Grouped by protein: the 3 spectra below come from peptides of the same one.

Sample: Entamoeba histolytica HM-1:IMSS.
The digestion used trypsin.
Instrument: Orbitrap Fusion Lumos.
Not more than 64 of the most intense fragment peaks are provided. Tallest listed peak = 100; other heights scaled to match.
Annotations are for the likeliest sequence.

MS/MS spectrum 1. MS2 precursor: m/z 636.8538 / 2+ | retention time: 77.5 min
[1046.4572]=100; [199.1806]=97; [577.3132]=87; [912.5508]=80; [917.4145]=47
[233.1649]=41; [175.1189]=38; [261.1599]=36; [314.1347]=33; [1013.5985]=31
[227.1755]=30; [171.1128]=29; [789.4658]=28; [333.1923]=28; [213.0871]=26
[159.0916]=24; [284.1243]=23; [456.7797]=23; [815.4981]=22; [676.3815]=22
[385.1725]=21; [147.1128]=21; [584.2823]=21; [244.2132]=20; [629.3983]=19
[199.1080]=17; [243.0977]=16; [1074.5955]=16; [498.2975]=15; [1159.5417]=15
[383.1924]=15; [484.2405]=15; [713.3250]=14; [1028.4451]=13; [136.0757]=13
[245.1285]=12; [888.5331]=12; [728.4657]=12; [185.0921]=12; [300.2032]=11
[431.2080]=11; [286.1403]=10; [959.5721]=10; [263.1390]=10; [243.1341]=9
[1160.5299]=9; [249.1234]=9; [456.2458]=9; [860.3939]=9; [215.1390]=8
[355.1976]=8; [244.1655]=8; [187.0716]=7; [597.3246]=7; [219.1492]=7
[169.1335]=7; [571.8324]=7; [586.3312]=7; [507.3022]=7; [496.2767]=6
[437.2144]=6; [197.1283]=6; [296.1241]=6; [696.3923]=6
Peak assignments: 147.1128 (y1) | 333.1923 (y2) | 577.3132 (y4) | 676.3815 (y5) | 789.4658 (y6) | 888.5331 (y7) | 959.5721 (y8) | 1074.5955 (y9) | 586.3312 (y10²⁺) | 199.1080 (b2) | 314.1347 (b3) | 385.1725 (b4) | 484.2405 (b5) | 597.3246 (b6) | 696.3923 (b7) | 296.1241 (b3-H2O) | 171.1128 (a2) | 286.1403 (a3) | 456.2458 (a5) | 284.1243 (PDA internal) | 383.1924 (PDAV internal) | 431.2080 (PFW internal) | 496.2767 (PDAVI internal) | 159.0916 (imm(W))
Potential peptides:
#1 TPDAVIVPFWK: 99%
Probably mixed in: IFTPSVLEVIR [z=2] - 175.1189 (y1) | 261.1599 (b2) | 629.3983 (y5) | 728.4657 (y6) | 815.4981 (y7) | 912.5508 (y8) | 1013.5985 (y9)

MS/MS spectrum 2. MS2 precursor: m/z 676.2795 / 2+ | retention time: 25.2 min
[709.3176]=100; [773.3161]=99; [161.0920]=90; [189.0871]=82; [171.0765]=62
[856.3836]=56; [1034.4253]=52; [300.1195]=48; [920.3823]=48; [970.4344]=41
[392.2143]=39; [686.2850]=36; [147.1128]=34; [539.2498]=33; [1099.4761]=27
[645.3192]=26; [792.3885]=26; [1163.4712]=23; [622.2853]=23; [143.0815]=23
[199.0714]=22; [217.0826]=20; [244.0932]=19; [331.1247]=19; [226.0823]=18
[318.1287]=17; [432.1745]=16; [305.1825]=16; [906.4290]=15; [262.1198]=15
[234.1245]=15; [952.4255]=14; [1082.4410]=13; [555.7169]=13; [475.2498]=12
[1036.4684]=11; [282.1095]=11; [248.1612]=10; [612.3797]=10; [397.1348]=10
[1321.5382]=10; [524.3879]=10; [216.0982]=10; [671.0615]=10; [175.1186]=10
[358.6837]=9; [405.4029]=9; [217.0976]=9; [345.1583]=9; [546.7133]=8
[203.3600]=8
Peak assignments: 147.1128 (y1) | 248.1612 (y2) | 305.1825 (y3) | 392.2143 (y4) | 539.2498 (y5) | 686.2850 (y6) | 773.3161 (y7) | 920.3823 (y8) | 1034.4253 (y9) | 1163.4712 (y10) | 189.0871 (b2) | 318.1287 (b3) | 432.1745 (b4) | 475.2498 (y5-CH4SO) | 622.2853 (y6-CH4SO) | 709.3176 (y7-CH4SO) | 856.3836 (y8-CH4SO) | 970.4344 (y9-CH4SO) | 1099.4761 (y10-CH4SO) | 171.0765 (b2-H2O) | 300.1195 (b3-H2O) | 161.0920 (a2) | 199.0714 (SE-H2O internal) | 216.0982 (EN-CO internal) | 217.0826 (SE internal) | 226.0823 (EN-H2O internal) | 234.1245 (NF-CO internal) | 244.0932 (EN internal) | 262.1198 (NF internal) | 331.1247 (SEN internal)
Potential peptides:
#1 TSENFSM(+15.99)M(+15.99)SGTK: 99%

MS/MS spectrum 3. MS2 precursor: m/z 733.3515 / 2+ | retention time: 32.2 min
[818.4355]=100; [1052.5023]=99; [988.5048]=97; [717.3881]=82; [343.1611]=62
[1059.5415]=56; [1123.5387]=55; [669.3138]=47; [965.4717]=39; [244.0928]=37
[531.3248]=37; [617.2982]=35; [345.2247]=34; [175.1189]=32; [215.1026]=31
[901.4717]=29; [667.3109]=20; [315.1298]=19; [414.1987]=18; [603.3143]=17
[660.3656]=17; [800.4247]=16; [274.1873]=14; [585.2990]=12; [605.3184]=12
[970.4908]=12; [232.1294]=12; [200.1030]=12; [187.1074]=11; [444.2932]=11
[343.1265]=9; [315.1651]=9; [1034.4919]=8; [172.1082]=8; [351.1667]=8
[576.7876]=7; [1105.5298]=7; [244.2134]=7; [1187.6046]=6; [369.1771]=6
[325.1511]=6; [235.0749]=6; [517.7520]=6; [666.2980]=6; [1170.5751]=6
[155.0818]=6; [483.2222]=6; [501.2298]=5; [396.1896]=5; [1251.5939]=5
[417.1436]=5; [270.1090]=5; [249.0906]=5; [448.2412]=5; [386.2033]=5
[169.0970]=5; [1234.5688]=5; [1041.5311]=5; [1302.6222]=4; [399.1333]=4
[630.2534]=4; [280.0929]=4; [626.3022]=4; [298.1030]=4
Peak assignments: 175.1189 (y1) | 274.1873 (y2) | 345.2247 (y3) | 444.2932 (y4) | 531.3248 (y5) | 660.3656 (y6) | 717.3881 (y7) | 818.4355 (y8) | 965.4717 (y9) | 1052.5023 (y10) | 1123.5387 (y11) | 1251.5939 (y12) | 626.3022 (y12²⁺) | 215.1026 (b2) | 343.1611 (b3) | 414.1987 (b4) | 501.2298 (b5) | 800.4247 (y8-H2O) | 901.4717 (y9-CH4SO) | 988.5048 (y10-CH4SO) | 1034.4919 (y10-H2O) | 517.7520 (y10-H2O²⁺) | 1059.5415 (y11-CH4SO) | 1105.5298 (y11-H2O) | 1187.6046 (y12-CH4SO) | 1234.5688 (y12-NH3) | 617.2982 (y12-H2O²⁺) | 1302.6222 (y13-CH4SO) | 325.1511 (b3-H2O) | 396.1896 (b4-H2O) | 483.2222 (b5-H2O) | 630.2534 (b6-H2O) | 187.1074 (a2) | 315.1651 (a3) | 386.2033 (a4) | 172.1082 (QA-CO internal) | 200.1030 (QA internal) | 235.0749 (SM(+15.99) internal) | 244.0928 (DQ internal) | 249.0906 (M(+15.99)T internal) | 315.1298 (DQA internal)
Potential peptides:
#1 VDQASM(+15.99)TGESVAVR: 99%

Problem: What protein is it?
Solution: Calcium-transporting ATPase (EHI_054830, C4M2K1).

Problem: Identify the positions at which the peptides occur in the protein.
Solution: TPDAVIVPFWK (82-92), VDQASMTGESVAVR (226-239), TSENFSMMSGTK (241-252).

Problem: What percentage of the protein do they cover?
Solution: Residue count: 37 covered of 1087 total (3%).